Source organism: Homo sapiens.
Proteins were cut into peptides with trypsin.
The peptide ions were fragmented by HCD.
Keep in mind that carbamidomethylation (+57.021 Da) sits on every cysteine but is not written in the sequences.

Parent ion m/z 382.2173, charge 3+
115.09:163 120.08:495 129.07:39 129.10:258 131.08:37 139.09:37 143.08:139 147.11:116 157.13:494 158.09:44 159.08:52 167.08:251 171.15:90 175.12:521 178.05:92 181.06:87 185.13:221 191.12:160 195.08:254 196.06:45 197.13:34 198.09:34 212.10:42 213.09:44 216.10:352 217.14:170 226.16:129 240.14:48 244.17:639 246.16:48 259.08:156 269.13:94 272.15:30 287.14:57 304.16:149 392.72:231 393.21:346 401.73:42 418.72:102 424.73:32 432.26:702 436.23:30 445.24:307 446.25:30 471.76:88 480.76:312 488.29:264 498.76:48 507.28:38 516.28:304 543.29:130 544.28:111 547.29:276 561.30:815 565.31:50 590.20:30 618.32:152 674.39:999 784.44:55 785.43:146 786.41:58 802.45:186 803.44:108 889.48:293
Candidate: LAASQIEKQ[+0.9840]R [99%]
Modifications: deamidation on Q9; Mass error: +4.6 ppm; Matched intensity: 61%; Bond coverage: 9 of 9; Measured neutral mass: 1143.630 Da; Residues the ladder does not order: none
Fragment annotation:
  115.09 internal AA-CO
  131.08 internal AS-CO
  143.08 internal AA
  157.13 a(2)
  158.09 y(1)-NH3
  159.08 internal AS
  175.12 y(1)
  185.13 b(2)
  198.09 internal SQ-H2O
  216.10 internal SQ
  272.15 y(4)-H2O++
  287.14 y(2)-NH3
  304.16 y(2)
  392.72 y(6)-H2O++
  393.21 y(6)-NH3++
  401.73 y(6)++
  432.26 y(3)
  436.23 y(7)-H2O++
  445.24 y(7)++
  471.76 y(8)-H2O++
  480.76 y(8)++
  507.28 y(9)-H2O++
  516.28 y(9)++
  543.29 y(4)-H2O
  544.28 y(4)-NH3
  561.30 y(4)
  674.39 y(5)
  784.44 y(6)-H2O
  785.43 y(6)-NH3
  889.48 y(7)